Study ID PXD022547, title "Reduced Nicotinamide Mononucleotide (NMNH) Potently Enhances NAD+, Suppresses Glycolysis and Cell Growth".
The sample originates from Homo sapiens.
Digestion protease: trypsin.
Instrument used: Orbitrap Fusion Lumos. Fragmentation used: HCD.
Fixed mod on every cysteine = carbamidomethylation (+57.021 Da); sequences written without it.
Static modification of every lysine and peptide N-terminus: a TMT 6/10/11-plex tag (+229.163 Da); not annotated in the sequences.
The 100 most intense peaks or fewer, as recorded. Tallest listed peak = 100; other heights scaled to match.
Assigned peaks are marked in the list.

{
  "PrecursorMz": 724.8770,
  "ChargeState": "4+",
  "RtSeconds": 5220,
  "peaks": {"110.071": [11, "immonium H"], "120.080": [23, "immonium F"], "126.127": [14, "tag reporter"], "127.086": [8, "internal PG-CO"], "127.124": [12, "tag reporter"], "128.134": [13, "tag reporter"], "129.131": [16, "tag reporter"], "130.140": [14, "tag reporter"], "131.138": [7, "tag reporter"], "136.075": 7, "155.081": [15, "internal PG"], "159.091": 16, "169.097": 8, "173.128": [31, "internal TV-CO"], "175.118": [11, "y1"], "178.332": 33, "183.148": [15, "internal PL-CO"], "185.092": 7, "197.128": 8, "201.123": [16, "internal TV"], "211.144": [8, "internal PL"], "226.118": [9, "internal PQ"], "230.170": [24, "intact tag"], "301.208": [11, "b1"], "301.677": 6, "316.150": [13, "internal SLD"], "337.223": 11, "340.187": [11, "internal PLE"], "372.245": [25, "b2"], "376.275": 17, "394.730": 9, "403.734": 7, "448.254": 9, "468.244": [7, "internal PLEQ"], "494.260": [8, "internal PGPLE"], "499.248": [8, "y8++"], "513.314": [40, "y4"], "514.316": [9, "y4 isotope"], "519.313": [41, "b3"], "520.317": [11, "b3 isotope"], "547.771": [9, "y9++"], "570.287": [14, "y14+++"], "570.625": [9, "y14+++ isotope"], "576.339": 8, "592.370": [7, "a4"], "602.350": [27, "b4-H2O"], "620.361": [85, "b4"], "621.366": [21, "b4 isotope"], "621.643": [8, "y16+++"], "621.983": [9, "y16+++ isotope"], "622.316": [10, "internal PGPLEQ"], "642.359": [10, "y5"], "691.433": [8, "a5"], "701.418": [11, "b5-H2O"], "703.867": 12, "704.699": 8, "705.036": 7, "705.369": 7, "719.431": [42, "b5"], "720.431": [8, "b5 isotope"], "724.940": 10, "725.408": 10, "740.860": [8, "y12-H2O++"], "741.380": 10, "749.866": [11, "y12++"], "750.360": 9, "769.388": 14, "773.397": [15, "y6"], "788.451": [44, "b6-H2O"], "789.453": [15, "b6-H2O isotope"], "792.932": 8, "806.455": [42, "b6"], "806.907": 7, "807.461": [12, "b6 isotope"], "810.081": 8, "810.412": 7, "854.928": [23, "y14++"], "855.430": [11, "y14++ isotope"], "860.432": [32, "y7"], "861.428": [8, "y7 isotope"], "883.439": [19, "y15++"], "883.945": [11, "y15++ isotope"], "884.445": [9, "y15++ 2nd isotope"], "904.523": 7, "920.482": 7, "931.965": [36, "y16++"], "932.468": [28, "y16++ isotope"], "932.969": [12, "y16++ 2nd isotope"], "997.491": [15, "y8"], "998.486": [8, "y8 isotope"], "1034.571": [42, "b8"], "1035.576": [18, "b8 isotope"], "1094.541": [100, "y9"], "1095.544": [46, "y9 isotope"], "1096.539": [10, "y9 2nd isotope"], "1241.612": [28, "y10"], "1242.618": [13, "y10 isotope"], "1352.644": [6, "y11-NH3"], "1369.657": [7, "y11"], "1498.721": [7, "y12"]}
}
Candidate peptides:
#1 AAFTVSLDPGPLEQFPHSMEPQLR (confident)
PTMs: only the fixed ones | Chemical formula: C128[13C]4H203N32[15N]O38S | Monoisotopic mass: 2895.4792 Da | Precursor error: -0.1 ppm | Bond coverage: 19 of 23 | Order taken from the database: L7-D8, P11-L12, P21-L23